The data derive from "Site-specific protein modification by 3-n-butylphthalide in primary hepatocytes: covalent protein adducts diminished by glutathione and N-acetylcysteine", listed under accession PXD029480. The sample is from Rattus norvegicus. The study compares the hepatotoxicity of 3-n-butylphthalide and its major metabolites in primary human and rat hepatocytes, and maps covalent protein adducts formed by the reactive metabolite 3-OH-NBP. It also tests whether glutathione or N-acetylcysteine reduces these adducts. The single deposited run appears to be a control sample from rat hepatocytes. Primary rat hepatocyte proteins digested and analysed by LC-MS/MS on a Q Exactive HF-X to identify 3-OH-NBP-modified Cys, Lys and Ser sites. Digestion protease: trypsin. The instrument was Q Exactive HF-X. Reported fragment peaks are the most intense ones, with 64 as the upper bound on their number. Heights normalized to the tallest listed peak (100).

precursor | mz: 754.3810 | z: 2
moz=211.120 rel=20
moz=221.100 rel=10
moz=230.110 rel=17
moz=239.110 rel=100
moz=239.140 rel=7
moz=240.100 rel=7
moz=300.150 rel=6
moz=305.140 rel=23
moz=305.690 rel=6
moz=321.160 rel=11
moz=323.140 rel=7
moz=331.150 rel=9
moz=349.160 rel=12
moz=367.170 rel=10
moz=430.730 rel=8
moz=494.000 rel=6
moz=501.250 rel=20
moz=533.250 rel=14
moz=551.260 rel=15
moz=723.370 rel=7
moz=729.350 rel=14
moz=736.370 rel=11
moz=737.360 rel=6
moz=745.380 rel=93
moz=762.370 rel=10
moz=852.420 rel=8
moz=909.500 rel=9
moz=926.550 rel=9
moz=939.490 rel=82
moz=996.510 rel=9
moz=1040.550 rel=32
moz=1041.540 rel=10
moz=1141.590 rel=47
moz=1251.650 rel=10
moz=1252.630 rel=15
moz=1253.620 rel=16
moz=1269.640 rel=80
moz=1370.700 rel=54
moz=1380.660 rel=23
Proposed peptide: HTQTTPLVEYYR, confident
Mods: none; Precursor error: +0.5 ppm; Matched intensity: 75%; Bonds covered: 7 of 11; Protein's organism: Rattus norvegicus; Observed mass: 1506.747 Da; Cleavage: one end was not made by the enzyme; Order taken from the database: P6-L7, V8-E9, Y10-R12
Peaks accounted for:
moz=211.120 rel=20 ann=a2
moz=221.100 rel=10 ann=b2-H2O
moz=230.110 rel=17 ann=?
moz=239.110 rel=100 ann=b2
moz=239.140 rel=7 ann=?
moz=240.100 rel=7 ann=?
moz=300.150 rel=6 ann=?
moz=305.140 rel=23 ann=?
moz=305.690 rel=6 ann=?
moz=321.160 rel=11 ann=y2-NH3
moz=323.140 rel=7 ann=?
moz=331.150 rel=9 ann=?
moz=349.160 rel=12 ann=b3-H2O
moz=367.170 rel=10 ann=b3
moz=430.730 rel=8 ann=b8-H2O++
moz=494.000 rel=6 ann=?
moz=501.250 rel=20 ann=y3
moz=533.250 rel=14 ann=?
moz=551.260 rel=15 ann=b5-H2O
moz=723.370 rel=7 ann=?
moz=729.350 rel=14 ann=y5
moz=736.370 rel=11 ann=?
moz=737.360 rel=6 ann=?
moz=745.380 rel=93 ann=p-H2O++
moz=762.370 rel=10 ann=b7-NH3
moz=852.420 rel=8 ann=?
moz=909.500 rel=9 ann=?
moz=926.550 rel=9 ann=?
moz=939.490 rel=82 ann=y7
moz=996.510 rel=9 ann=?
moz=1040.550 rel=32 ann=y8
moz=1041.540 rel=10 ann=?
moz=1141.590 rel=47 ann=y9
moz=1251.650 rel=10 ann=y10-H2O
moz=1252.630 rel=15 ann=y10-NH3
moz=1253.620 rel=16 ann=?
moz=1269.640 rel=80 ann=y10
moz=1370.700 rel=54 ann=y11
moz=1380.660 rel=23 ann=?